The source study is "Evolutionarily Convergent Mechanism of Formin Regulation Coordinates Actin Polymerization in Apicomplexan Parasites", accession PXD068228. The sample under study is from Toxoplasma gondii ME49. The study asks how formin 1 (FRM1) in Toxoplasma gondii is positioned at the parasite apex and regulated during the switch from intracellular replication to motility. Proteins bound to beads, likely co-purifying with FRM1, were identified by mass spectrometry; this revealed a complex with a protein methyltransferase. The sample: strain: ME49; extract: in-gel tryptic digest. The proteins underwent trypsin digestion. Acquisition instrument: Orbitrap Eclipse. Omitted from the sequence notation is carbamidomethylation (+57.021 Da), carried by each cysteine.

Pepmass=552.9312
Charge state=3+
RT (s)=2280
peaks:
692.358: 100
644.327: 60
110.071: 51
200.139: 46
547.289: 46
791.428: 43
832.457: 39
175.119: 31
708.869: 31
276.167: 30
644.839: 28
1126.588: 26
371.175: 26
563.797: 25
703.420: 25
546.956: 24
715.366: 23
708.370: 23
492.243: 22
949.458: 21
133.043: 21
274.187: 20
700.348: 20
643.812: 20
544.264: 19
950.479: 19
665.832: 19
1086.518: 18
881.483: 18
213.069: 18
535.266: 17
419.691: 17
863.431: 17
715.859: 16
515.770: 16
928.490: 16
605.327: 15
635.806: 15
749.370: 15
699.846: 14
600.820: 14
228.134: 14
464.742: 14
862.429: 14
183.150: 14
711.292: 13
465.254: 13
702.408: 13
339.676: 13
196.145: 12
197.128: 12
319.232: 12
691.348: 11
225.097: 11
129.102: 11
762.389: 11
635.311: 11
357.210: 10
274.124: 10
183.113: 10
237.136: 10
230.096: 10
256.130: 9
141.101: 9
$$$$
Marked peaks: 692.36 y6 | 110.07 imm(H) | 791.43 y7 | 175.12 y1 | 276.17 y2 | 1126.59 y10 | 371.18 b3 | 563.80 y10^2+ | 492.24 y4 | 133.04 a1 | 700.35 y12^2+ | 643.81 y11^2+ | 928.49 y8 | 605.33 y5 | 464.74 y8^2+ | 711.29 b6-H2O | 691.35 y12-H2O^2+ | 230.10 a2
Shortlist:
1. CPICPTHVSISETR, 0.99
PTMs: only the fixed ones; Molecular formula: C68H113N21O23S2; Monoisotopic mass: 1655.7760 Da; Error: -2.5 ppm; Explained intensity: 37%; Cleavages seen: 10 of 13; From protein: Zinc finger, C3HC4 type (RING finger) domain-containing protein (TGME49_223880, S8F0B3); Precursor neutral mass: 1655.772 Da; Order taken from the database: C1-P2, P5-T6, S11-E12